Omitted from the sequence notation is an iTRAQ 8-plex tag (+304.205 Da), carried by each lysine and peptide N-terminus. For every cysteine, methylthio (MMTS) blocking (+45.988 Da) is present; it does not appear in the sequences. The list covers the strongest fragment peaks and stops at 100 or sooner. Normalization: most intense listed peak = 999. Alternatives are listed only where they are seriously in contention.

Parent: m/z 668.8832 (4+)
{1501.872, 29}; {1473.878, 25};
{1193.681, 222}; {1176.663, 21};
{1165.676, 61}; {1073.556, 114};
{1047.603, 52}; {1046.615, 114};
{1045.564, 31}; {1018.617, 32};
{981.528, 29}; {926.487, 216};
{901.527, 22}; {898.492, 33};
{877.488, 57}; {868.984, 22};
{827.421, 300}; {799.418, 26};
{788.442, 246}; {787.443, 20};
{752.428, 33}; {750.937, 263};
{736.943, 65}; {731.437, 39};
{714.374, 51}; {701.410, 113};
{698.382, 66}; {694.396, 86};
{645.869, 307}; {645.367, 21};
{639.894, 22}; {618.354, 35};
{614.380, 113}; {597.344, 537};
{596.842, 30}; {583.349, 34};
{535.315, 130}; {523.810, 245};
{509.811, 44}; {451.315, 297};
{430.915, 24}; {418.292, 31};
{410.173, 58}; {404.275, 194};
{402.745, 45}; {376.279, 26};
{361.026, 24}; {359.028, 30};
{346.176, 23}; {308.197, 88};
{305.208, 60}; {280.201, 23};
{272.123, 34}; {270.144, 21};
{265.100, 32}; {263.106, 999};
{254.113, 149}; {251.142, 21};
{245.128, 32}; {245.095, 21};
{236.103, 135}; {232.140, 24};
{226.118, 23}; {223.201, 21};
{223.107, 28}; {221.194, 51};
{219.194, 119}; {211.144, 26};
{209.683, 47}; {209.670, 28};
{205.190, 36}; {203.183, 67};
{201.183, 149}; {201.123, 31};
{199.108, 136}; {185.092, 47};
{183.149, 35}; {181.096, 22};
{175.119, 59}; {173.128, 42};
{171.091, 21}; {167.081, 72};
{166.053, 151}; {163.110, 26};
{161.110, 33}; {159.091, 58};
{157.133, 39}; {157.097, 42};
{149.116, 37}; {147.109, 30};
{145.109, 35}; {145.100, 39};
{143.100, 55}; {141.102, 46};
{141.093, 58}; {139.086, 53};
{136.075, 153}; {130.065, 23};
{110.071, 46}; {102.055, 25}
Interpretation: TRLEIEFPPLPSSISSYK
Probability: 0.99
Alternative assignments: none close
Modified residues: only the fixed ones
Molecular formula: C109[13C]14H198N28[15N]2O35
Monoisotopic mass: 2671.5046 Da
Precursor mass error: -0.3 ppm
Share of listed intensity explained: 38%
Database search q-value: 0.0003
Measured neutral mass: 2671.504 Da
Stretches of unproven order: T1-E4, I5-E6, P11-S13
Peak annotations:
y1: 451.315
y2: 614.380
y3: 701.410
y4: 788.442
y5: 901.527
b4^2: 402.745
b6: 1046.615
b6^2: 523.810
b7: 1193.681
b7^2: 597.344
b8^2: 645.869
b9^2: 694.396
b10^2: 750.937
b7-NH3: 1176.663
b13-H2O^2: 877.488
a6: 1018.617
int. PSS-H2O: 254.113
int. PSS: 272.123
int. PPL: 308.197
imm E: 102.055
imm Y: 136.075

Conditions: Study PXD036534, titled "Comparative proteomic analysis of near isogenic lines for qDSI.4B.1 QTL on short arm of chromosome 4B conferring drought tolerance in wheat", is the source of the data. Sample from Triticum aestivum. Recorded for this sample: strain: near-isogenic line pair qDSI.4B.1-8; material: flag leaf; time: 7 days after anthesis; fraction: 8. Proteins were proteolysed with trypsin. The mass spectrometer used for acquisition was Q Exactive HF.